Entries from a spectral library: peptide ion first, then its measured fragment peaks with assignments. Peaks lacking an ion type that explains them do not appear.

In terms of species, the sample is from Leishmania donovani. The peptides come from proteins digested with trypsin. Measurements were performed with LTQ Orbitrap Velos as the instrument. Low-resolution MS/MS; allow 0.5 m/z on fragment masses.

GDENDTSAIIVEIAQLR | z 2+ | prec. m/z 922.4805
288.16,11 = y2
416.27,16 = y3 or b4
487.35,26 = y4
600.47,47 = y5
729.44,52 = y6
828.55,68 = y7
941.59,100 = y8
988.52,24 = a10
998.44,27 = b10-H2O
1016.46,35 = b10
1054.59,54 = y9
1125.73,25 = y10
1212.90,23 = y11
1357.73,19 = b13
1358.55,19 = b13 13C
1669.91,26 = b16
Confidence: firm

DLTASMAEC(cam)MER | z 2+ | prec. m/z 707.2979
304.16,14 = y2
312.15,33 = b3-H2O
383.15,17 = b4-H2O
435.18,21 = y3
507.14,31 = y8++
593.26,17 = y10++
595.22,43 = y4
601.28,19 = b6-H2O
619.25,13 = b6
724.22,88 = y5
795.26,80 = y6
819.42,16 = b8
1013.26,100 = y8
1084.40,25 = y9
Confidence: firm

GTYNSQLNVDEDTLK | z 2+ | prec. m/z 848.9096
361.22,14 = y3
476.17,6 = y4
605.26,7 = y5
633.23,18 = b6-H2O
720.44,54 = y6
746.40,26 = b7-H2O
764.37,20 = b7
802.36,12 = y7-NH3
819.45,21 = y7
861.38,16 = b8-NH3
915.45,7 = y8-H2O
933.51,100 = y8
977.41,13 = b9
1046.58,68 = y9
1092.47,17 = b10
1261.64,21 = y11
1318.58,16 = b12-H2O
1375.65,11 = y12
1420.60,7 = b13-NH3
Confidence: firm

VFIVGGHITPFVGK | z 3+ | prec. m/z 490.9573
219.11,75 = a2
247.12,100 = b2
360.31,23 = b3
459.24,8 = b4
529.36,3 = y5-H2O
547.40,9 = y5
556.69,21 = y11++
648.51,7 = y6
686.52,8 = y13++
761.49,4 = y7
1012.82,17 = y10
1013.72,2 = y10 13C
1224.70,72 = y12
Confidence: firm